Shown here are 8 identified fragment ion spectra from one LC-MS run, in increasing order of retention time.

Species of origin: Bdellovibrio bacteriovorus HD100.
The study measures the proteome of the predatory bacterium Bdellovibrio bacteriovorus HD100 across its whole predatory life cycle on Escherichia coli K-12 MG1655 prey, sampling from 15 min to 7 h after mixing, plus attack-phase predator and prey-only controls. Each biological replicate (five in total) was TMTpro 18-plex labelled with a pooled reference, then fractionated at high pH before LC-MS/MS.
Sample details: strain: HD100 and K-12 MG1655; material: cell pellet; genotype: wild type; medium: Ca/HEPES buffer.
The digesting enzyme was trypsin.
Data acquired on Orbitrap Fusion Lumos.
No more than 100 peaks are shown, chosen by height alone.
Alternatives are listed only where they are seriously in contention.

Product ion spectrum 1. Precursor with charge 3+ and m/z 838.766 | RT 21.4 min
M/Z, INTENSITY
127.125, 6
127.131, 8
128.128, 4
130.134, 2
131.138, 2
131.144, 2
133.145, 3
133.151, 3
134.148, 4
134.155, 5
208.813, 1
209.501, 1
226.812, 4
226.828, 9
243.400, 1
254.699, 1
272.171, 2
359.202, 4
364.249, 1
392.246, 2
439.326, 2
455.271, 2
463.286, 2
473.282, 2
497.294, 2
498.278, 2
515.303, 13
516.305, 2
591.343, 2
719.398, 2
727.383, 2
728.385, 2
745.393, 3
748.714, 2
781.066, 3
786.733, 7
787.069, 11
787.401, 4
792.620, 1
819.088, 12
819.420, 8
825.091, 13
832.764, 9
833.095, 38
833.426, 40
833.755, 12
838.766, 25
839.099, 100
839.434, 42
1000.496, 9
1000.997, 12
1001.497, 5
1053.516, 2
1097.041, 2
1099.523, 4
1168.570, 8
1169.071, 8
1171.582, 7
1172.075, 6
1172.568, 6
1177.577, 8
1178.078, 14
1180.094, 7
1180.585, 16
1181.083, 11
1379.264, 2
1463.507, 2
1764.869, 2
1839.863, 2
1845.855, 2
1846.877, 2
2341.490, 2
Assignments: parent-NH3+++ 13C 833.426, parent-NH3+++ 833.095, parent+++ 838.766, y4 515.303, b18++ 13C 1000.997, parent-NH3+++ 13C2 833.755, parent-H2O+++ 832.764, b18++ 1000.496, tag reporter 127.131, tag reporter 127.125, tag reporter 134.155, b18++ 13C2 1001.497, tag reporter 128.128, tag reporter 134.148, tag reporter 133.151, tag reporter 133.145, y21-NH3++ 1053.516, y4 13C 516.305, b3 591.343, tag reporter 131.138, tag reporter 131.144, y4-H2O 497.294, b1 392.246, y4-NH3 498.278, y2 272.171, b2 463.286, b5 719.398, tag reporter 130.134, y6 727.383, a1 364.249
Possible sequences:
#1 [+304.2071]-SAQGAGAQQTQGGGQRPDSRPR [90%]

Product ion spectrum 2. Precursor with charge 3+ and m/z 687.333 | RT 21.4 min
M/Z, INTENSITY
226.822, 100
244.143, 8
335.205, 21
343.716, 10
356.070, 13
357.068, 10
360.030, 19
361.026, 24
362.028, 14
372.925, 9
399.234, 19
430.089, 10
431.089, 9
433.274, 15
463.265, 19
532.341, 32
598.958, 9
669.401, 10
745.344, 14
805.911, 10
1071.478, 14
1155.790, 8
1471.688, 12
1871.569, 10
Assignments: b2 532.341, b3++ 335.205, b4++ 399.234, b5++ 463.265, b1 433.274, y10-CH4SO 1071.478, b3 669.401
Possible sequences:
#1 [+304.2071]-QVHQQAEENNQAM[+15.9949]GR [90%]

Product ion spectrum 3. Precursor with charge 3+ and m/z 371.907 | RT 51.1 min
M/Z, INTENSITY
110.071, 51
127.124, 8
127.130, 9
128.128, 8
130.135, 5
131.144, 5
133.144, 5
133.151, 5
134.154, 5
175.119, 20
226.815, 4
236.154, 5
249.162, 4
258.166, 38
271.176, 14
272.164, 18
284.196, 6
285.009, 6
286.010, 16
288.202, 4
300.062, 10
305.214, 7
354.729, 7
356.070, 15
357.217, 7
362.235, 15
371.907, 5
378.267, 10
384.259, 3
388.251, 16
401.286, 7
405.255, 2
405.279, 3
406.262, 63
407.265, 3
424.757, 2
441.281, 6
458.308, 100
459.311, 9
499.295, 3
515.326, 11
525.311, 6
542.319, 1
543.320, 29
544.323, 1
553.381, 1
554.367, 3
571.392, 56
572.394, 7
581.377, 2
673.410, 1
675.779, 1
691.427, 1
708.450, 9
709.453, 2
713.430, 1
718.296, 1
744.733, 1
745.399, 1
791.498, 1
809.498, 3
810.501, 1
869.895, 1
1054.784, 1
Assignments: y4 458.308, b1 406.262, y5 571.392, imm(H) 110.071, b2 543.320, y1 175.119, b2++ 272.164, y2-NH3 271.176, a2 515.326, a1 378.267, y6 708.450, tag reporter 127.130, y4 13C 459.311, tag reporter 127.124, tag reporter 128.128, intact tag 305.214, y3 401.286, b4++ 357.217, y6++ 354.729, y5 13C 572.394, internal LGL 284.196, y4-NH3 441.281, b2-H2O 525.311, parent+++ 371.907, tag reporter 133.144, tag reporter 134.154, tag reporter 130.135, tag reporter 131.144, tag reporter 133.151, y2 288.202, b1 13C 407.265, y3-NH3 384.259, y5-NH3 554.367, y6 13C 709.453, b2 13C 544.323, y6-NH3 691.427, b4 713.430
Possible sequences:
#1 [+304.2071]-THLGLLR [99%]

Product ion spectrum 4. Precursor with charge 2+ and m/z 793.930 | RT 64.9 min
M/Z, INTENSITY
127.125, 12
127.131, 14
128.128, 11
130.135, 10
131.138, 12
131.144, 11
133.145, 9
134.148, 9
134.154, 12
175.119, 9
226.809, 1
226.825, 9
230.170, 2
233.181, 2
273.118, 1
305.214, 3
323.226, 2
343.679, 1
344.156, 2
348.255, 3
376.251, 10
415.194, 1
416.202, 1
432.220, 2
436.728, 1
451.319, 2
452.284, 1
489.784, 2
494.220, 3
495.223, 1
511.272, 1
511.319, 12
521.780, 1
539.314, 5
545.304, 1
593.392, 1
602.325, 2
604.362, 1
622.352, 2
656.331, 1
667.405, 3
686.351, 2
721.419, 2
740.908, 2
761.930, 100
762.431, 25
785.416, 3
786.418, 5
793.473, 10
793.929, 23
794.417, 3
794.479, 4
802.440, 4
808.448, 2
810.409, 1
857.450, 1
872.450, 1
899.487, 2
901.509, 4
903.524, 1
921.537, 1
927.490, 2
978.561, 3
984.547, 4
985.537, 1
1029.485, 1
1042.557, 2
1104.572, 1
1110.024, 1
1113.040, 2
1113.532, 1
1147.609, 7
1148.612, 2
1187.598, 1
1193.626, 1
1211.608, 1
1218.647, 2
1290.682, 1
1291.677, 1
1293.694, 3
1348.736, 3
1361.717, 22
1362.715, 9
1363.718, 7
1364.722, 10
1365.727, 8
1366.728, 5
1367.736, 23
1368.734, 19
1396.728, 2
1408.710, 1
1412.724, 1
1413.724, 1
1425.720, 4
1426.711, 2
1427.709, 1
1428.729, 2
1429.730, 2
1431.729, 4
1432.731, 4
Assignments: parent-CH4SO++ 761.930, parent-CH4SO++ 13C 762.431, parent++ 793.929, tag reporter 127.131, tag reporter 127.125, tag reporter 131.138, tag reporter 134.154, a2 511.319, tag reporter 131.144, tag reporter 128.128, tag reporter 130.135, b1 376.251, tag reporter 133.145, tag reporter 134.148, y1 175.119, y11-CH4SO 1147.609, b2 539.314, y8 802.440, y10-CH4SO 984.547, y9 901.509, b11-CH4SO 1348.736, intact tag 305.214, b4 785.416, b7-CH4SO 978.561, a1 348.255, b4-CH4SO 721.419, y6 602.325, b3-CH4SO 622.352, b3 686.351, b5-CH4SO 808.448, b7 1042.557, y11-CH4SO 13C 1148.612, y3-NH3 344.156, y4 432.220, b6-CH4SO 921.537, y11 1211.608, b6 985.537, y2-NH3 273.118, b5 872.450, y5 545.304, y4-NH3 415.194
Possible sequences:
#1 [+304.2071]-AYM[+15.9949]VSLGIAADR [99%]

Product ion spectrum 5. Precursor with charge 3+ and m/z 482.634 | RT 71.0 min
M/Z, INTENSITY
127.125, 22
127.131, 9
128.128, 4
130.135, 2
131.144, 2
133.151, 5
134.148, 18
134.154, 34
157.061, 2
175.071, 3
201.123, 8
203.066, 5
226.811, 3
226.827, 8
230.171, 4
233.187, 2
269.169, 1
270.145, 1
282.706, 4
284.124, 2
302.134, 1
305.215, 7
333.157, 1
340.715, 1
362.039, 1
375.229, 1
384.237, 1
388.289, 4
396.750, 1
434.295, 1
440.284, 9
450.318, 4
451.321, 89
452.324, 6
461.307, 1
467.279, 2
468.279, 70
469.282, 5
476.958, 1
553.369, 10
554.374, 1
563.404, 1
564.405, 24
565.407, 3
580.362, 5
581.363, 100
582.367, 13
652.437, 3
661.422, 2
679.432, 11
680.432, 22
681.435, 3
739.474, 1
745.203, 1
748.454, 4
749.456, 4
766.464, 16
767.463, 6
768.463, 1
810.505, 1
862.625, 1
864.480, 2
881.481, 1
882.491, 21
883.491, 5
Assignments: b2 581.363, y1 451.321, b1 468.279, tag reporter 134.154, y2 564.405, tag reporter 127.125, b3 680.432, b5 882.491, tag reporter 134.148, y4 766.464, b2 13C 582.367, y3 679.432, a2 553.369, tag reporter 127.131, a1 440.284, intact tag 305.215, y1 13C 452.324, y4 13C 767.463, b1 13C 469.282, tag reporter 133.151, b5 13C 883.491, internal SD 203.066, y4-H2O 748.454, y4-H2O 13C 749.456, y2++ 282.706, tag reporter 128.128, b3 13C 681.435, a3 652.437, y2 13C 565.407, internal SD-CO 175.071, y3-H2O 661.422, tag reporter 131.144, b5-H2O 864.480, internal VSD-H2O 284.124, tag reporter 130.135, internal VSD 302.134, y1-NH3 434.295, parent-NH3+++ 476.958, y4 13C2 768.463, a2 13C 554.374
Possible sequences:
#1 [+304.2071]-YLVSDLK[+304.2071] [95%]

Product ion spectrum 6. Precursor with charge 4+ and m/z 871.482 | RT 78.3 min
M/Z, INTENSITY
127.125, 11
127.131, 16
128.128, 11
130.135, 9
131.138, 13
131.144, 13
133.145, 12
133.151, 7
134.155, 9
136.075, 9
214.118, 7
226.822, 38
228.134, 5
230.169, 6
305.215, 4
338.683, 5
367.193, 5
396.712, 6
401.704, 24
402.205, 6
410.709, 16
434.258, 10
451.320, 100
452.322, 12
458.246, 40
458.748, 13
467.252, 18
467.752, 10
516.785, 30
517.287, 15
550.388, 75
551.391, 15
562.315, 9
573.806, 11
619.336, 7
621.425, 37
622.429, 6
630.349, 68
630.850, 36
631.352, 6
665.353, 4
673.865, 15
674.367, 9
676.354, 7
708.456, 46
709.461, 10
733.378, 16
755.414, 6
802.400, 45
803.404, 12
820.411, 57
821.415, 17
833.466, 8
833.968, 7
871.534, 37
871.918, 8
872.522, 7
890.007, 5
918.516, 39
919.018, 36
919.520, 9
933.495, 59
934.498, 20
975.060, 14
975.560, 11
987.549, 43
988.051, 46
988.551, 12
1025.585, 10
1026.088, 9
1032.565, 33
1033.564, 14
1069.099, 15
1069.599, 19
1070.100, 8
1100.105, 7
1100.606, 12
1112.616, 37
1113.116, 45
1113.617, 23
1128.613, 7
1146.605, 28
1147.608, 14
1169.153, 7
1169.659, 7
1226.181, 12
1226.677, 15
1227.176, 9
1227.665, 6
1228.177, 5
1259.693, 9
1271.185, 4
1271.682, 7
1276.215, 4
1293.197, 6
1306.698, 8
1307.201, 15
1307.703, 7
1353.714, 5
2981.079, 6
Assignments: y1 451.320, y2 550.388, b7 933.495, b6 820.411, y4 708.456, b17++ 13C 988.051, y19++ 13C 1113.116, b6-H2O 802.400, b17++ 987.549, y15++ 918.516, y19++ 1112.616, y3 621.425, y15++ 13C 919.018, b8 1032.565, b9 1146.605, y19++ 13C2 1113.617, b7 13C 934.498, y18++ 13C 1069.599, b6 13C 821.415, b5 733.378, tag reporter 127.131, y2 13C 551.391, y21++ 13C 1226.677, y18++ 1069.099, b24++ 13C 1307.201, b8 13C 1033.564, b9 13C 1147.608, y16++ 975.060, tag reporter 131.144, tag reporter 131.138, y1 13C 452.322, y21++ 1226.181, b17++ 13C2 988.551, b19++ 13C 1100.606, b6-H2O 13C 803.404, tag reporter 133.145, tag reporter 127.125, y16++ 13C 975.560, tag reporter 128.128, y4 13C 709.461, y17++ 1025.585, b1 434.258, y21++ 13C2 1227.176, y17++ 13C 1026.088, tag reporter 130.135, y15++ 13C2 919.520, imm(Y) 136.075, tag reporter 134.155, b10 1259.693, b2 562.315, b24++ 1306.698, y13++ 833.466, y18++ 13C2 1070.100, b3 619.336, b24++ 13C2 1307.703, b23++ 13C 1271.682, b19++ 1100.105, b20++ 1128.613, b4 676.354, y13++ 13C 833.968, internal VN 214.118, tag reporter 133.151, y20++ 13C 1169.659, y20++ 1169.153, y3 13C 622.429, y12++ 755.414, y14++ 890.007, internal NI 228.134, b23++ 1271.185, intact tag 305.215
Possible sequences:
#1 [+304.2071]-EQGGGSIVNISSTLGLRPQGPTSAYSAVK[+304.2071] [99%]

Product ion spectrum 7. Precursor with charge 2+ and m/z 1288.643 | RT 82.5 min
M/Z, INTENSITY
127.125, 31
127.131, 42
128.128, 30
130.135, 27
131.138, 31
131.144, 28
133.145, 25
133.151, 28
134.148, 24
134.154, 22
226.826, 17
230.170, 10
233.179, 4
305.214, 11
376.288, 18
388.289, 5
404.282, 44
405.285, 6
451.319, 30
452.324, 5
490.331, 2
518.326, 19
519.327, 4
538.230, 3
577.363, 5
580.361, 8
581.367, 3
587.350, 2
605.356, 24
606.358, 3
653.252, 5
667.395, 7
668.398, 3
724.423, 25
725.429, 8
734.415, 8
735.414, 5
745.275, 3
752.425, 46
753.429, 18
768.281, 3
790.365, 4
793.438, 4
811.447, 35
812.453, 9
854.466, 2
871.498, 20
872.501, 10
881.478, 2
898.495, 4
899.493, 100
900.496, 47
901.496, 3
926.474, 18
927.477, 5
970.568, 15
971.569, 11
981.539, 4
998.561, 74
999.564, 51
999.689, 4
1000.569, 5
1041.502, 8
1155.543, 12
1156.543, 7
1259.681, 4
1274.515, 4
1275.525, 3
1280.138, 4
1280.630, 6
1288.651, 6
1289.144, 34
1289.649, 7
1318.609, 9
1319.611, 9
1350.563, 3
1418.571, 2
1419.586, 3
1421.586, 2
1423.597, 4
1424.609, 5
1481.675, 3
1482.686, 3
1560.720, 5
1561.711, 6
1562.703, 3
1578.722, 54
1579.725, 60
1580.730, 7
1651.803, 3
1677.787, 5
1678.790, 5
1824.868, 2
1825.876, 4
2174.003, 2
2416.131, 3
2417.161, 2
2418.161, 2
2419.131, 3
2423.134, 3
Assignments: b5 899.493, b6 998.561, y11 13C 1579.725, y11 1578.722, b6 13C 999.564, b5 13C 900.496, b4 752.425, b1 404.282, tag reporter 127.131, y5 811.447, tag reporter 127.125, tag reporter 131.138, tag reporter 128.128, y1 451.319, tag reporter 131.144, tag reporter 133.151, tag reporter 130.135, tag reporter 133.145, tag reporter 134.148, b3 605.356, tag reporter 134.154, a5 871.498, b2 518.326, b4 13C 753.429, a1 376.288, y6 926.474, a6 970.568, y8 1155.543, a6 13C 971.569, intact tag 305.214, a5 13C 872.501, y5 13C 812.453, y9 1318.609, y9 13C 1319.611, y2 580.361, y7 1041.502, b4-H2O 734.415, y11 13C2 1580.730, y8 13C 1156.543, y3 667.395, y11-H2O 13C 1561.711, parent-NH3++ 13C 1280.630, parent++ 1288.651, b1 13C 405.285, a3 577.363, b4-H2O 13C 735.414, y11-H2O 1560.720, y6 13C 927.477, b6 13C2 1000.569, y1 13C 452.324, y12 1677.787, internal PYYND 653.252, y12 13C 1678.790, parent-NH3++ 1280.138, b6-NH3 981.539, y13 13C 1825.876, b2 13C 519.327, y5-H2O 793.438, b3 13C 606.358, y10 13C 1482.686, internal PYYN 538.230, b5 13C2 901.496, y11-H2O 13C2 1562.703, y2 13C 581.367, y10 1481.675, y3 13C 668.398, internal PYYNDD 768.281, a2 490.331, b5-H2O 881.478, y13 1824.868, b3-H2O 587.350
Possible sequences:
#1 [+304.2071]-VNSFFVPYYNDDSGSEK[+304.2071] [99%]

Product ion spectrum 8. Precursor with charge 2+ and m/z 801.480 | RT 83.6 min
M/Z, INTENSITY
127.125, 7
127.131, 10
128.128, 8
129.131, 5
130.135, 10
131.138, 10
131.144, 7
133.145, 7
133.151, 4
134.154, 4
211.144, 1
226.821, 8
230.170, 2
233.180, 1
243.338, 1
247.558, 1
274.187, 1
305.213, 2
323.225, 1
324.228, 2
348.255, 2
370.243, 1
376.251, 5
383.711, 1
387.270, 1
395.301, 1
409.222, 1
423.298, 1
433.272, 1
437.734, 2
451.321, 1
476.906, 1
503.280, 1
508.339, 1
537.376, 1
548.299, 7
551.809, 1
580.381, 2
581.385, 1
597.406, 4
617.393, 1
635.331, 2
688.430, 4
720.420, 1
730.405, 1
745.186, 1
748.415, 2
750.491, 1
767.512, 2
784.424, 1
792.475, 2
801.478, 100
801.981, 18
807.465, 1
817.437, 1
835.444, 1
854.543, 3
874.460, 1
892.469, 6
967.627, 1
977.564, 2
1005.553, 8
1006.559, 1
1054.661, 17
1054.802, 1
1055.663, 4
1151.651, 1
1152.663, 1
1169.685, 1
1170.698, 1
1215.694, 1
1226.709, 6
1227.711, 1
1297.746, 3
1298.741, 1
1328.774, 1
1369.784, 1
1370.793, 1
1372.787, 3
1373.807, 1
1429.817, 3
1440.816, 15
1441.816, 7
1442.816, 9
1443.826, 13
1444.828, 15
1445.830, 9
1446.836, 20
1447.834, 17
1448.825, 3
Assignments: parent++ 801.478, parent++ 13C 801.981, y10 1054.661, tag reporter 131.138, tag reporter 127.131, tag reporter 130.135, b8 1005.553, tag reporter 128.128, tag reporter 133.145, tag reporter 131.144, tag reporter 127.125, b3 548.299, b7 892.469, y12 1226.709, b1 376.251, tag reporter 129.131, tag reporter 134.154, tag reporter 133.151, y5 597.406, y10 13C 1055.663, y8 854.543, intact tag 305.213, y5-NH3 580.381, a1 348.255, b4 635.331, internal LPL 324.228, y7 767.512, b5 748.415, parent-H2O++ 792.475, y9 967.627, b8 13C 1006.559, y11 1169.685, b10 1215.694, y12 13C 1227.711, b2 433.272, y3-NH3 370.243, b7-H2O 874.460, b6 835.444, y2 274.187, b11 1328.774, y5-NH3 13C 581.385, b6-H2O 817.437, y3 387.270, y11 13C 1170.698, a5 720.420, y11-NH3 1152.663, y7-NH3 750.491, b5-H2O 730.405, internal PLLV 423.298
Possible sequences:
#1 [+304.2071]-AGDSLSGLPLLVR [99%]